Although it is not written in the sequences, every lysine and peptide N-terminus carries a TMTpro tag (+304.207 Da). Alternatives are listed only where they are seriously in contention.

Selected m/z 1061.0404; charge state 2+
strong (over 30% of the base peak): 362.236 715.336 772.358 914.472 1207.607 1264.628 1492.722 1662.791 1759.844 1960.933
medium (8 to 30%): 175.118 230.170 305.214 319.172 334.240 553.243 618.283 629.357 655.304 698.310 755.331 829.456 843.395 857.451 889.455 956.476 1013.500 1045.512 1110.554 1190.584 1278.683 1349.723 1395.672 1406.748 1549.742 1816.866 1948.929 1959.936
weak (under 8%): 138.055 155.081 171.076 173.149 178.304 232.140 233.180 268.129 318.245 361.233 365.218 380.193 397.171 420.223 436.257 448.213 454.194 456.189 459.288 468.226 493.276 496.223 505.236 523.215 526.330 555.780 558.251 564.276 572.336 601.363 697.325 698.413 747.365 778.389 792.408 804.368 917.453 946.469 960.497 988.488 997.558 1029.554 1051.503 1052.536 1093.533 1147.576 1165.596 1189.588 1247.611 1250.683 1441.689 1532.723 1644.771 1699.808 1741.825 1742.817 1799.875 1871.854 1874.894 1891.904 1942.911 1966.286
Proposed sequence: GPP(+15.99)GPMGPPGLAGPP(+15.99)GESGR
Estimated confidence: fairly high
Elemental formula: C85[13C]7H146N24[15N]2O29S
Mass error: +0.8 ppm
Share of listed intensity explained: 78%
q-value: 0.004
Protein: Collagen alpha-1(I) chain (Col1a1, P11087)
Residues: 984-1003
Taxon: Mus musculus
Interpreted peaks: 155.081 GP internal, 171.076 P(+15.99)G internal, 175.118 y1, 232.140 y2, 268.129 PP(+15.99)G internal, 305.214 tag ion, 319.172 y3, 334.240 a1, 362.236 b1, 365.218 PPGL internal, 397.171 PP(+15.99)GE internal, 436.257 PPGLA internal, 448.213 y4, 456.189 P(+15.99)GPMG internal, 459.288 b2, 493.276 PPGLAG internal, 496.223 PP(+15.99)GPM internal, 505.236 y5, 553.243 PP(+15.99)GPMG internal, 555.780 y12++, 572.336 b3, 601.363 a4, 618.283 y6, 629.357 b4, 697.325 y7-H2O, 698.310 y7-NH3, 715.336 y7, 755.331 y8-NH3, 772.358 y8, 829.456 a6, 843.395 y9, 857.451 b6, 914.472 b7, 956.476 y10, 1013.500 y11, 1093.533 y12-NH3, 1110.554 y12, 1165.596 b10, 1189.588 y13-H2O, 1190.584 y13-NH3, 1207.607 y13, 1247.611 y14-NH3, 1250.683 a11, 1264.628 y14, 1278.683 b11, 1349.723 b12, 1395.672 y15, 1406.748 b13, 1492.722 y16, 1532.723 y17-NH3, 1549.742 y17, 1644.771 y18-H2O, 1662.791 y18, 1741.825 y19-H2O, 1742.817 y19-NH3, 1759.844 y19

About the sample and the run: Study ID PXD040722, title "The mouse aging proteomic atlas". The sample under study is from Mus musculus. Conditions of this sample: strain: C57BL/6J; genotype: wild type; mixed in run: ages 6, 15, 24 and 30 months. The enzyme used for digestion was trypsin. MS instrument: Orbitrap Fusion Lumos.